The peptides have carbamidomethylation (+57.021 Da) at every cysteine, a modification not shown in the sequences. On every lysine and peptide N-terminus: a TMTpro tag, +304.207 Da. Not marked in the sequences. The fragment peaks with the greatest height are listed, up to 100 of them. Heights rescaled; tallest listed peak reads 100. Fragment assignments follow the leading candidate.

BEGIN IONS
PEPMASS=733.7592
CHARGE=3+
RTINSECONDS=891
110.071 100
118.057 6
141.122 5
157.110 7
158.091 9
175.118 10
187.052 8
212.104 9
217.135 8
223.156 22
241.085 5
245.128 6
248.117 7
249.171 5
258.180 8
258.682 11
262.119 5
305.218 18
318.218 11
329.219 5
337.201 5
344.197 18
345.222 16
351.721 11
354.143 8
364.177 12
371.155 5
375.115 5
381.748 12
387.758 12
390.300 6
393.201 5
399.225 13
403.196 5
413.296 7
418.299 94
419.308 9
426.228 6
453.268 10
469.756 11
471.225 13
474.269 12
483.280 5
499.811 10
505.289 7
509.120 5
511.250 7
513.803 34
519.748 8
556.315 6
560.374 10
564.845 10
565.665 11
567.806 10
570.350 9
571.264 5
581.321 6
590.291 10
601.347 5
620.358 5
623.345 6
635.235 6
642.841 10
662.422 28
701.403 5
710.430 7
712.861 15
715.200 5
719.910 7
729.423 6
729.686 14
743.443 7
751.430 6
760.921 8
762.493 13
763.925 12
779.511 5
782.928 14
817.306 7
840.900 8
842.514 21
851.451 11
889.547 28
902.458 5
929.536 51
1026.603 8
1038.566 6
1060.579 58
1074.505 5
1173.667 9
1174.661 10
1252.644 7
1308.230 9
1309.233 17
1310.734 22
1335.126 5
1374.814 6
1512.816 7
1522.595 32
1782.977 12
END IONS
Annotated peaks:
mz,ion
175.118,y1 +R
345.222,y3 +AV
474.269,y4 +E
743.443,y7 +AVV
842.514,y8 +V
929.536,y9 +S
1060.579,y10 +M
1173.667,y11 +L
1310.734,y12 +H
418.299,b1 +I
662.422,b3 +PF
889.547,b5 +VQ
1026.603,b6 +H
513.803,b6^2
570.350,b7^2 +L
157.110,y1-H2O
158.091,y1-NH3
556.315,y5-NH3
760.921,y14-NH3^2
505.289,b6-NH3^2
719.910,b10-H2O^2
390.300,a1
217.135,int. PF-CO
245.128,int. PF
344.197,int. PFV
399.225,int. AVVE
110.071,immonium H
1174.661,y11+i
Candidate peptides:
  IPFVQHLMSVAVVEAVR [99%]
Chemical formula: C95[13C]7H168N24[15N]2O25S
Theoretical neutral mass: 2198.2570 Da
Intensity explained: 49%
Species: Homo sapiens

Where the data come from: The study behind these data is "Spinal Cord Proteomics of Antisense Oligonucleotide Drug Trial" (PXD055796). The specimen is from Homo sapiens. Recorded for this sample: run type: fraction series; material: spinal cord tissue; extract: high-pH reversed-phase peptide fraction; fraction: 56. The proteins were cleaved with trypsin. Fragment spectra were generated by HCD and measured on Orbitrap Astral.